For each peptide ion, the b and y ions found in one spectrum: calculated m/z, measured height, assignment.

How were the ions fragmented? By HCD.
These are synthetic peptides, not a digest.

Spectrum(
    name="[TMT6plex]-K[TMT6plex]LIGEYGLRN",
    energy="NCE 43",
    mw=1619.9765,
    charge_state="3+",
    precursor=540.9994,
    msms=[(133.061, 15, "y1"), (289.162, 5, "y2"), (294.218, 76, "b1²⁺"), (350.760, 58, "b2²⁺"), (402.246, 1, "y3"), (407.302, 29, "b3²⁺"), (435.812, 24, "b4²⁺"), (459.267, 6, "y4"), (500.334, 100, "b5²⁺"), (581.865, 30, "b6²⁺"), (587.428, 11, "b1"), (610.376, 67, "b7²⁺"), (622.331, 20, "y5"), (666.918, 14, "b8²⁺"), (700.512, 4, "b2"), (751.373, 3, "y6"), (808.395, 21, "y7"), (813.596, 2, "b3"), (870.618, 1, "b4"), (921.479, 9, "y8"), (999.660, 5, "b5"), (1034.563, 9, "y9"), (1219.745, 4, "b7")]
)

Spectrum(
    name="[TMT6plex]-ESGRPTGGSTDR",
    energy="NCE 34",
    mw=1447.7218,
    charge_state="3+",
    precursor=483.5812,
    msms=[(175.119, 100, "y1"), (290.146, 3, "y2"), (330.187, 47, "b4²⁺"), (359.213, 13, "b1"), (391.194, 3, "y3"), (395.688, 12, "y8²⁺"), (446.245, 8, "b2"), (478.226, 6, "y4"), (486.259, 7, "b8²⁺"), (502.249, 3, "y10²⁺"), (503.266, 15, "b3"), (529.775, 7, "b9²⁺"), (535.247, 10, "y5"), (545.765, 18, "y11²⁺"), (580.299, 9, "b10²⁺"), (592.269, 29, "y6"), (637.812, 77, "b11²⁺"), (693.316, 18, "y7"), (790.369, 50, "y8")]
)

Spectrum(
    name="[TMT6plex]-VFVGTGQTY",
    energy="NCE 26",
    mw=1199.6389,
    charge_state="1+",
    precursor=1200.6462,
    msms=[(329.239, 33, "b1"), (411.187, 1, "y3"), (468.209, 1, "y4"), (476.307, 50, "b2"), (569.257, 1, "y5"), (575.375, 100, "b3"), (626.278, 9, "y6"), (632.397, 33, "b4"), (725.346, 9, "y7"), (733.445, 46, "b5"), (790.466, 28, "b6"), (872.415, 26, "y8"), (918.525, 75, "b7"), (1019.572, 59, "b8")]
)

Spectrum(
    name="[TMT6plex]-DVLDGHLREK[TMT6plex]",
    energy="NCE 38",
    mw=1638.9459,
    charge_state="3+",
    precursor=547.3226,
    msms=[(331.213, 2, "y3²⁺"), (345.197, 13, "b1"), (376.276, 14, "y1"), (387.755, 2, "y4²⁺"), (433.732, 10, "b6²⁺"), (444.266, 7, "b2"), (456.285, 1, "y5²⁺"), (484.796, 100, "y6²⁺"), (490.274, 3, "b7²⁺"), (505.318, 9, "y2"), (542.309, 8, "y7²⁺"), (557.350, 5, "b3"), (568.325, 3, "b8²⁺"), (598.851, 3, "y8²⁺"), (632.846, 2, "b9²⁺"), (648.385, 13, "y9²⁺"), (672.377, 42, "b4"), (729.398, 14, "b5"), (866.457, 2, "b6")]
)

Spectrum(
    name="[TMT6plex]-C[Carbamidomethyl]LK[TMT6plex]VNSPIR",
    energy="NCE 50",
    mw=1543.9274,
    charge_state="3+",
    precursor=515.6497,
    msms=[(175.119, 100, "y1"), (288.203, 5, "y2"), (385.256, 12, "y3"), (390.201, 50, "b1"), (430.775, 50, "b3²⁺"), (472.288, 12, "y4"), (480.309, 15, "b4²⁺"), (503.285, 21, "b2"), (537.331, 31, "b5²⁺"), (586.331, 7, "y5"), (685.399, 8, "y6")]
)

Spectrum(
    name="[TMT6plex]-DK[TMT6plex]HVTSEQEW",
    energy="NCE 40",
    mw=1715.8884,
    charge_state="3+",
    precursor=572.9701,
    msms=[(205.097, 32, "y1"), (345.197, 15, "b1"), (351.731, 10, "b2²⁺"), (420.261, 100, "b3²⁺"), (469.795, 53, "b4²⁺"), (520.319, 29, "b5²⁺"), (563.835, 19, "b6²⁺"), (628.356, 38, "b7²⁺"), (692.385, 18, "b8²⁺"), (702.455, 2, "b2"), (756.907, 5, "b9²⁺"), (839.514, 3, "b3"), (938.582, 1, "b4")]
)

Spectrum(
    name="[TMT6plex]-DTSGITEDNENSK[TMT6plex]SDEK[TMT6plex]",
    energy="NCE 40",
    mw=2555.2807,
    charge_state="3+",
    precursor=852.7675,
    msms=[(345.197, 77, "b1"), (376.276, 66, "y1"), (446.245, 39, "b2"), (505.318, 100, "y2"), (532.821, 14, "y5²⁺"), (533.277, 31, "b3"), (576.337, 20, "y6²⁺"), (590.298, 80, "b4"), (620.345, 24, "y3"), (633.359, 21, "y7²⁺"), (703.382, 48, "b5"), (707.377, 35, "y4"), (754.901, 42, "y9²⁺"), (804.430, 23, "b6"), (933.473, 21, "b7"), (1026.492, 27, "b15²⁺"), (1048.500, 60, "b8"), (1162.542, 16, "b9")]
)

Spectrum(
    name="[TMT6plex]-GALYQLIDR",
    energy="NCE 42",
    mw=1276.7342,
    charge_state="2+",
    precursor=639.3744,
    msms=[(175.119, 100, "y1"), (287.192, 14, "b1"), (290.146, 8, "y2"), (358.229, 26, "b2"), (403.230, 4, "y3"), (471.313, 42, "b3"), (516.314, 3, "y4"), (634.376, 25, "b4"), (644.373, 2, "y5"), (762.435, 26, "b5"), (807.436, 4, "y6"), (875.519, 7, "b6"), (920.520, 2, "y7"), (991.557, 2, "y8"), (1103.630, 4, "b8")]
)

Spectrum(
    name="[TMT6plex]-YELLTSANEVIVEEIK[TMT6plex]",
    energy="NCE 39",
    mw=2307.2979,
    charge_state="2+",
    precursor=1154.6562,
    msms=[(376.276, 66, "y1"), (393.234, 32, "b1"), (489.360, 36, "y2"), (522.276, 100, "b2"), (618.402, 26, "y3"), (635.360, 81, "b3"), (747.445, 36, "y4"), (748.444, 70, "b4"), (846.513, 28, "y5"), (849.492, 34, "b5"), (936.524, 15, "b6"), (959.597, 23, "y6"), (1007.561, 10, "b7"), (1058.666, 10, "y7"), (1121.604, 11, "b8"), (1187.708, 4, "y8"), (1250.647, 28, "b9"), (1301.751, 6, "y9"), (1349.715, 19, "b10"), (1372.788, 6, "y10"), (1459.821, 9, "y11"), (1462.799, 9, "b11"), (1560.868, 9, "y12"), (1561.867, 9, "b12"), (1673.952, 3, "y13")]
)

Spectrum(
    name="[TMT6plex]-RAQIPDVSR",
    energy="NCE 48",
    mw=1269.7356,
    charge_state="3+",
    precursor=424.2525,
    msms=[(175.119, 96, "y1"), (193.639, 44, "b1²⁺"), (229.158, 14, "b2²⁺"), (262.151, 18, "y2"), (287.153, 3, "y5²⁺"), (293.187, 45, "b3²⁺"), (349.729, 11, "b4²⁺"), (361.219, 100, "y3"), (386.271, 12, "b1"), (398.256, 7, "b5²⁺"), (455.769, 46, "b6²⁺"), (457.308, 82, "b2"), (476.246, 30, "y4"), (573.299, 37, "y5"), (585.367, 15, "b3"), (686.383, 3, "y6"), (698.451, 3, "b4"), (814.442, 1, "y7"), (885.479, 2, "y8"), (910.531, 3, "b6")]
)

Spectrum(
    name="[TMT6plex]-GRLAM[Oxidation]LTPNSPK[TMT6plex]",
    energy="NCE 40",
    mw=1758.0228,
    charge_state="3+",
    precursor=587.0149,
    msms=[(222.150, 11, "b2²⁺"), (237.168, 15, "y2²⁺"), (278.692, 2, "b3²⁺"), (280.684, 1, "y3²⁺"), (287.192, 2, "b1"), (314.211, 8, "b4²⁺"), (376.276, 39, "y1"), (386.232, 7, "y5²⁺"), (387.728, 9, "b5²⁺"), (436.756, 1, "y6²⁺"), (443.293, 4, "b2"), (444.270, 4, "b6²⁺"), (473.328, 100, "y2"), (494.794, 5, "b7²⁺"), (556.377, 2, "b3"), (560.361, 41, "y3"), (600.342, 2, "b9²⁺"), (627.414, 5, "b4"), (674.403, 26, "y4"), (771.456, 68, "y5"), (774.449, 3, "b5"), (872.504, 5, "y6"), (985.588, 1, "y7"), (988.581, 2, "b7")]
)

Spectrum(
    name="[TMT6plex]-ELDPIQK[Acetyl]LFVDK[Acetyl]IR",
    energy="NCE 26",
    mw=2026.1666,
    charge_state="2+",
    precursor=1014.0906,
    msms=[(175.119, 6, "y1"), (288.203, 1, "y2"), (359.213, 12, "b1"), (458.309, 21, "y3"), (472.297, 9, "b2"), (548.316, 2, "b7²⁺"), (573.336, 4, "y4"), (587.324, 100, "b3"), (672.404, 2, "y5"), (797.461, 4, "b5"), (819.472, 3, "y6"), (925.519, 3, "b6"), (932.556, 2, "y7"), (1095.625, 2, "b7"), (1102.662, 2, "y8"), (1208.709, 2, "b8"), (1230.720, 1, "y9"), (1440.857, 8, "y11")]
)